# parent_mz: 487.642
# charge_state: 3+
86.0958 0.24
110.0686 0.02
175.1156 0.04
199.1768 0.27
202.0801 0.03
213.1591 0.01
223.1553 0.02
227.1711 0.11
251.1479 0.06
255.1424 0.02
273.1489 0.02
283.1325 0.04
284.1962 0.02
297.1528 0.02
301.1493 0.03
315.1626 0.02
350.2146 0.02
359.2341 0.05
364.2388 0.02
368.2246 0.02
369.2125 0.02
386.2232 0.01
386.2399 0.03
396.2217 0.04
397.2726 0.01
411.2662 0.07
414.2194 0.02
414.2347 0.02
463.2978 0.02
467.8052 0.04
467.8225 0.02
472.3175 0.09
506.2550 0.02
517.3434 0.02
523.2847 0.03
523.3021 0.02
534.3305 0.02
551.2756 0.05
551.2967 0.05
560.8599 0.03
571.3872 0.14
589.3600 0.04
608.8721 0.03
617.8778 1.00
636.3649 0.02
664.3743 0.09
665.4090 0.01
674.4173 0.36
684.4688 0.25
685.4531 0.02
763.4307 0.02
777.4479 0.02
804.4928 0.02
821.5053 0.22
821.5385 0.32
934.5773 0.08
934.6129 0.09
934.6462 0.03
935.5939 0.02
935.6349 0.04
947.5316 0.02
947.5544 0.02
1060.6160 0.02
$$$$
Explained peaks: 86.0958: L/I immonium, 110.0686: H immonium, 175.1156: y(1), 199.1768: a(2), 202.0801: internal GGS, 213.1591: internal VL, 227.1711: b(2), 251.1479: internal LH, 284.1962: b(3), 301.1493: internal GGSV, 315.1626: internal LGGS, 350.2146: internal VLH, 359.2341: y(3), 411.2662: y(7)(2+), 463.2978: internal VLHL, 467.8052: y(8)(2+), 472.3175: y(4), 517.3434: y(9)(2+), 560.8599: y(10)(2+), 571.3872: y(5), 589.3600: y(11)(2+), 608.8721: y(12)-18(2+), 617.8778: y(12)(2+), 665.4090: y(13)-18(2+), 674.4173: y(13)(2+), 684.4688: y(6), 777.4479: b(8), 804.4928: y(7)-17, 821.5385: y(7), 934.6129: y(8)
Best match: ILGGSVLHLVLALR [0.99]
Mods: none; Calculated mass: 1459.9239 Da; Bond coverage: 12 of 13; From protein: Ubiquitin-like protein NEDD8 (NEDD8, Q15843); Location: 61-74; Neutral mass: 1459.904 Da; Residues the ladder does not order: A12-L13

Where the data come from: In terms of species, the sample is from Homo sapiens. Sample conditions: strain: 201B7 induced pluripotent stem cell line (passage 32); material: cell lysate tryptic digest. Protease for the digest: trypsin. The peptides were measured on TripleTOF 5600.